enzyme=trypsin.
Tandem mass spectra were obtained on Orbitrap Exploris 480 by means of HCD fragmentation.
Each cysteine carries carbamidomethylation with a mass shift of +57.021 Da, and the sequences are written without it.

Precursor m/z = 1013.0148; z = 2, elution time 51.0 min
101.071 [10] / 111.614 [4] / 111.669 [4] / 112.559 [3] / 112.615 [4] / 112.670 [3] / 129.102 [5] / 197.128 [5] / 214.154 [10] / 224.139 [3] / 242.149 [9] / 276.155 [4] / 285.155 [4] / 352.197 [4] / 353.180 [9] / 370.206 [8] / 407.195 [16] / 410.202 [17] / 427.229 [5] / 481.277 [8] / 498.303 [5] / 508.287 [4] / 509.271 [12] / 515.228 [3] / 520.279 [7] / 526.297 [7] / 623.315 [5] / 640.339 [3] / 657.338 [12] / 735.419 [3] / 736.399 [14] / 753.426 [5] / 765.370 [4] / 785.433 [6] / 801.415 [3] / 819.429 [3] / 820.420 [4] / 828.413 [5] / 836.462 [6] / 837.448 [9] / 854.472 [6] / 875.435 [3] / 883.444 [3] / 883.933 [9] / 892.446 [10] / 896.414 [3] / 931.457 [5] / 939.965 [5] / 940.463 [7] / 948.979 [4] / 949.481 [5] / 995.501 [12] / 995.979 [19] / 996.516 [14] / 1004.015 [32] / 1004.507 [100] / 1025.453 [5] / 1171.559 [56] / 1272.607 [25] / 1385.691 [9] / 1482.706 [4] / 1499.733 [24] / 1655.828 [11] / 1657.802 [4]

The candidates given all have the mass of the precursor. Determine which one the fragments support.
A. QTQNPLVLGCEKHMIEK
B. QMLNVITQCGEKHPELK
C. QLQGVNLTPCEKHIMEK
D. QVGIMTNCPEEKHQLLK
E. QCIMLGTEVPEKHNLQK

Choose C, QLQGVNLTPCEKHIMEK. Matching the b and y ions to the spectrum gives 7 for A, 2 for B, 22 for C, 3 for D and 2 for E.

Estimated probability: 0.99
Explained peaks: 101.071 [a1]; 129.102 [y1-H2O]; 214.154 [a2]; 224.139 [b2-H2O]; 242.149 [b2]; 276.155 [y2]; 285.155 [QGV internal]; 352.197 [b3-H2O]; 353.180 [b3-NH3]; 370.206 [b3]; 407.195 [y3]; 410.202 [b4-NH3]; 427.229 [b4]; 498.303 [a5]; 508.287 [b5-H2O]; 509.271 [b5-NH3]; 515.228 [PCEK internal]; 520.279 [y4]; 526.297 [b5]; 623.315 [b6-NH3]; 640.339 [b6]; 657.338 [y5]; 735.419 [b7-H2O]; 736.399 [b7-NH3]; 753.426 [b7]; 765.370 [PCEKHI internal]; 785.433 [y6]; 801.415 [b14-NH3++]; 828.413 [y14++]; 836.462 [b8-H2O]; 837.448 [b8-NH3]; 854.472 [b8]; 875.435 [b15++]; 883.444 [y15-H2O++]; 883.933 [y15-NH3++]; 892.446 [y15++]; 931.457 [b16-NH3++]; 939.965 [b16++]; 940.463 [b16++ M+1]; 948.979 [y16++]; 949.481 [y16++ M+1]; 1004.015 [precursor-H2O++]; 1004.507 [precursor-NH3++]; 1171.559 [y9]; 1272.607 [y10]; 1385.691 [y11]; 1482.706 [y12-NH3]; 1499.733 [y12]; 1655.828 [y14]